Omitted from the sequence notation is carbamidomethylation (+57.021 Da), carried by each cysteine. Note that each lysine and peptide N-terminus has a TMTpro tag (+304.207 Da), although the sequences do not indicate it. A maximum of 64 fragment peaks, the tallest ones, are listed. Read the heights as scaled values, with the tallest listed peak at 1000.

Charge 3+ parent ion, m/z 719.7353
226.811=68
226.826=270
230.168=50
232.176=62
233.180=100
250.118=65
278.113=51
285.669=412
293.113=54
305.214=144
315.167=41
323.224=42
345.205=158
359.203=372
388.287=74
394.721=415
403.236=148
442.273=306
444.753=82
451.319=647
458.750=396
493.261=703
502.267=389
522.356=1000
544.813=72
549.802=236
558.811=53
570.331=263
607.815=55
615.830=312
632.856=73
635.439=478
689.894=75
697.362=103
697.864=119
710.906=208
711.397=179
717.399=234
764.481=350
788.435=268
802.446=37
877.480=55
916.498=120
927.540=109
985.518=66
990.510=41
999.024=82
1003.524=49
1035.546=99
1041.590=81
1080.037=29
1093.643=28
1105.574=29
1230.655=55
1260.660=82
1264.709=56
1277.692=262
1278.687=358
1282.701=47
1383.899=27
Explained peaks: y1 at 451.319 | y2 at 522.356 | y3 at 635.439 | y4 at 764.481 | y5 at 927.540 | y6 at 1041.590 | b1 at 442.273 | b2 at 570.331 | b2 2+ at 285.669 | b3 at 717.399 | b3 2+ at 359.203 | b4 at 788.435 | b4 2+ at 394.721 | b5 at 916.498 | b5 2+ at 458.750 | b6 at 1003.524 | b6 2+ at 502.267 | b7 2+ at 558.811 | b8 at 1230.655 | b8 2+ at 615.830 | b9 2+ at 697.362 | b6-H2O at 985.518 | b6-H2O 2+ at 493.261 | b7-H2O 2+ at 549.802 | int NY-CO at 250.118 | int NY at 278.113 | int YE at 293.113 | int SLN at 315.167 | whole tag at 305.214 | b9 2+ isotope at 697.864
Call: HQFAQSLNYEIAK
Match confidence: high
Modifications: only the fixed ones; Formula: C86[13C]14H155N21[15N]4O27; Calculated mass: 2156.1875 Da; Error: -1.6 ppm; Bond coverage: 12 of 12; Measured neutral mass: 2156.184 Da; Order taken from the database: none

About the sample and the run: Protease for the digest: trypsin. Acquisition instrument: Orbitrap Fusion Lumos.